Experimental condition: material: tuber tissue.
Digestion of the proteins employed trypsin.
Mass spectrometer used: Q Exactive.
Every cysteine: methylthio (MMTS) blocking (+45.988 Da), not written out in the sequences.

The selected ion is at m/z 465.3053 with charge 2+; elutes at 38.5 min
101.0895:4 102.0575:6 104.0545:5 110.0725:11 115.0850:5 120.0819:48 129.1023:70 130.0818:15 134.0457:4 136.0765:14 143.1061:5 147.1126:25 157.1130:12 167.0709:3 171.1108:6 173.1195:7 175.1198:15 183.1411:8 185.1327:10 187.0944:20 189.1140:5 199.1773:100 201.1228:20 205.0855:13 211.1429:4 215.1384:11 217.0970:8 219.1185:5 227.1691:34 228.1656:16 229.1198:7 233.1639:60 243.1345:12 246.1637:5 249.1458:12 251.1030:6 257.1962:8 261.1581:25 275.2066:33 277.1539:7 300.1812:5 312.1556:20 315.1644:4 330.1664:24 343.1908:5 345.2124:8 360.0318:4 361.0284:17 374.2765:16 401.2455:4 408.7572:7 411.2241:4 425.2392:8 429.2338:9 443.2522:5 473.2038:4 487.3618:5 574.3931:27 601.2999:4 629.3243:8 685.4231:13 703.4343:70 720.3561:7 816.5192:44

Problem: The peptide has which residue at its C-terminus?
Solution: Lysine, symbol K.

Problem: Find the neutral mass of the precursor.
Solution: Neutral mass: 928.596 Da; formula: (m/z − 1.00728) × 2.

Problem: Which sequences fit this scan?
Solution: ILESIVKK
Reliability: 0.99

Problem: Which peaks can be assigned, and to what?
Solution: 199.1773 -> a2; 129.1023 -> y1-H2O; 703.4343 -> y6; 816.5192 -> y7; 275.2066 -> y2; 574.3931 -> y5; 147.1126 -> y1; 330.1664 -> int(LES); 312.1556 -> int(LES-H2O); 374.2765 -> y3; 685.4231 -> y6-H2O; 429.2338 -> int(ESIV); 425.2392 -> b4-H2O; 257.1962 -> y2-H2O; 443.2522 -> b4; 487.3618 -> y4

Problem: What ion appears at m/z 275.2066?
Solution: Peak m/z 275.2066 -> y2: the last 2 residues (KK), charge 1+.